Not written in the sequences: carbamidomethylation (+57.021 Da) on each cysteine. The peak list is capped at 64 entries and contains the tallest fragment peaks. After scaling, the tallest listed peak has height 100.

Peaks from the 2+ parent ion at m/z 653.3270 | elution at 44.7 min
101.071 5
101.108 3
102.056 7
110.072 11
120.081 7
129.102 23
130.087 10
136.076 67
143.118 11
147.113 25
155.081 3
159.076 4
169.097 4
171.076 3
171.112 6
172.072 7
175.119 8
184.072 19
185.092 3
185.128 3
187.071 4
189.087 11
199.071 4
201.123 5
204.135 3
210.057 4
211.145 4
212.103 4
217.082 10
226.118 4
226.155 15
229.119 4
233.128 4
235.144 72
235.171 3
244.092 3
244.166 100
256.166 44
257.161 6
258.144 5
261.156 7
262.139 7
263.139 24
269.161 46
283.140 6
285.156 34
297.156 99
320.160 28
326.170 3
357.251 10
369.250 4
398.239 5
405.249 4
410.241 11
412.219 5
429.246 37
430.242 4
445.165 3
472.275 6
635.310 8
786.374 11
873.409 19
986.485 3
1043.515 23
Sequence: YVGLSGGNEPANK
ID confidence: near certain, 99%
Other possibilities: none in contention
Modified residues: none | Molecular formula: C56H88N16O20 | Calculated monoisotopic mass: 1304.6361 Da | Error: +2.6 ppm | Species: Caenorhabditis elegans | Stretches of unproven order: Y1-V2, G6-E9, P10-A11
Annotated peaks: 101.11 K immonium, 102.06 E immonium, 129.10 y1-18, 130.09 y1-17, 136.08 Y immonium, 147.11 y1, 235.14 a2, 258.14 GLS internal, 261.16 y2, 263.14 b2, 283.14 PAN internal, 320.16 b3, 412.22 y4-17, 429.25 y4, 786.37 y8, 873.41 y9, 986.49 y10, 1043.52 y11

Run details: Species listed for the study: Caenorhabditis elegans and Homo sapiens. Proteolytic enzyme: trypsin. Spectra were recorded on Q Exactive HF using HCD fragmentation.